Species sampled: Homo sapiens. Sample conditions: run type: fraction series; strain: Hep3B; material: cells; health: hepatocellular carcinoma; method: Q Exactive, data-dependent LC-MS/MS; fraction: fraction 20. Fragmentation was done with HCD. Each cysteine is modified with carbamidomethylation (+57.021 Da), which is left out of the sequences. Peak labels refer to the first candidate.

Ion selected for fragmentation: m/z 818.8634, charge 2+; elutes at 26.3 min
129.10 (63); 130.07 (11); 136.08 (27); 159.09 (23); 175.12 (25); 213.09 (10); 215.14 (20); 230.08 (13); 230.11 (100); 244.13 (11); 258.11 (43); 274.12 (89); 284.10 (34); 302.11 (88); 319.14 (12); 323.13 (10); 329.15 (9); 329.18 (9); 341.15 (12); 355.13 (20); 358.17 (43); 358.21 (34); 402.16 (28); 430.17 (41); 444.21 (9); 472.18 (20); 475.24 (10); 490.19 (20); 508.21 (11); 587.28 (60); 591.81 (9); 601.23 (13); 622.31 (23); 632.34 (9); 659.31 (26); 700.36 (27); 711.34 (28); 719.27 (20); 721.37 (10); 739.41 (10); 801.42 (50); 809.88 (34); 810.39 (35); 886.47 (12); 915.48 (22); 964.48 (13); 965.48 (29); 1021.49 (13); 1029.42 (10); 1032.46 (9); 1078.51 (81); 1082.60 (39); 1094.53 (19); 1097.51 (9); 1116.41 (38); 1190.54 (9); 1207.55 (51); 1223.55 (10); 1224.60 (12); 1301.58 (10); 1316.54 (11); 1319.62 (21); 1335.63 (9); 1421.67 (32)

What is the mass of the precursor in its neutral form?
The m/z less the proton mass (1.00728), all multiplied by 2, is 1635.712 Da.

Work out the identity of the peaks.
230.11: y2 +PN
358.21: y3 +K
587.28: y5 +ND
700.36: y6 +I
801.42: y7 +T
964.48: y8 +Y
1021.49: y9 +G
1078.51: y10 +G
1207.55: y11 +E
1335.63: y12 +Q
302.11: b2 +DW
430.17: b3 +Q
213.09: y2-NH3
1190.54: y11-NH3
659.31: y12-H2O(2+)
284.10: b2-H2O
274.12: a2
215.14: internal-TI
230.08: internal-ND
244.13: internal-DK
258.11: internal-QE
358.17: internal-NDK
444.21: internal-TIND
136.08: immonium Y
159.09: immonium W

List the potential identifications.
DWQEGGYTINDKPN
Probability correct: 99%

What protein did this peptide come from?
Long-chain-fatty-acid--CoA ligase 4 (ACSL4, O60488), residues 501 to 514.

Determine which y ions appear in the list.
y2, y3, y5, y6, y7, y8, y9, y10, y11 and y12.

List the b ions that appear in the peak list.
b2 and b3.